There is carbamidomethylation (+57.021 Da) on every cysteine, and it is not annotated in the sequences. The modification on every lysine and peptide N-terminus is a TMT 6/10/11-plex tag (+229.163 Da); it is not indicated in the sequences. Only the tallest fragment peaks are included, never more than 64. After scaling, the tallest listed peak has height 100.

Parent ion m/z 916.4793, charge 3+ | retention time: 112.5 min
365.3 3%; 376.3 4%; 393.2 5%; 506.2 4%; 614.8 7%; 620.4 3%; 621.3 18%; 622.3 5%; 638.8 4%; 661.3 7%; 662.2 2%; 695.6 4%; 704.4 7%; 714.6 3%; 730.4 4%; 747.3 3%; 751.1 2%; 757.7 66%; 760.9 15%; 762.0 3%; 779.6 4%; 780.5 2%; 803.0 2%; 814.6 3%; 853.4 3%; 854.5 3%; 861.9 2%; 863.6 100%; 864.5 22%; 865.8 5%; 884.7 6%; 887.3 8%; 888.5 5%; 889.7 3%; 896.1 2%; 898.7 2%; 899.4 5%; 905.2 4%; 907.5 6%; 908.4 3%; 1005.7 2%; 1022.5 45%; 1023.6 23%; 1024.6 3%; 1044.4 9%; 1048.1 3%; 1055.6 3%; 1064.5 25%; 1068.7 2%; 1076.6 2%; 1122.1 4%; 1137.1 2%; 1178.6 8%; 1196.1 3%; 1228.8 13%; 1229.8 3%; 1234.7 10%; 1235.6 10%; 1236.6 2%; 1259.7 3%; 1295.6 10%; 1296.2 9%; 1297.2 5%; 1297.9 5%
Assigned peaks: {"365.3": "a1", "376.3": "y1", "393.2": "b1", "506.2": "b2", "621.3": "b3", "622.3": "b3 iso1", "661.3": "y3", "662.2": "y3 iso1", "757.7": "y10^2+", "863.6": "y12^2+", "887.3": "y5", "888.5": "y5 iso1", "907.5": "b6", "908.4": "b6 iso1", "1022.5": "b7", "1023.6": "b7 iso1", "1044.4": "b16^2+", "1064.5": "y16^2+", "1137.1": "b17^2+", "1228.8": "y8", "1229.8": "y8 iso1", "1234.7": "b9", "1235.6": "b9 iso1"}
Putative IDs:
1. YIDSAQDPDWVANRPEWVK	0.99
PTMs: only the fixed ones
Monoisotopic mass: 2746.4121 Da
Precursor error: +1.5 ppm
Matched intensity: 67%
From protein: Oxidoreductase (PAPYR_10855, A0ABQ8U529)
Stretches of unproven order: S4-Q6, P8-D9, W10-V11, A12-R14, P15-E16

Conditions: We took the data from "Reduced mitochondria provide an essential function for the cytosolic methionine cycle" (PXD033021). Organism(s): Paratrimastix pyriformis. Sample details: material: cells; tmt channels: differential centrifugation subcellular fractions (LOPIT). The enzyme used for digestion was trypsin. Spectra from Orbitrap Fusion, fragmentation method CID. Fragment m/z values are accurate only to about 0.5.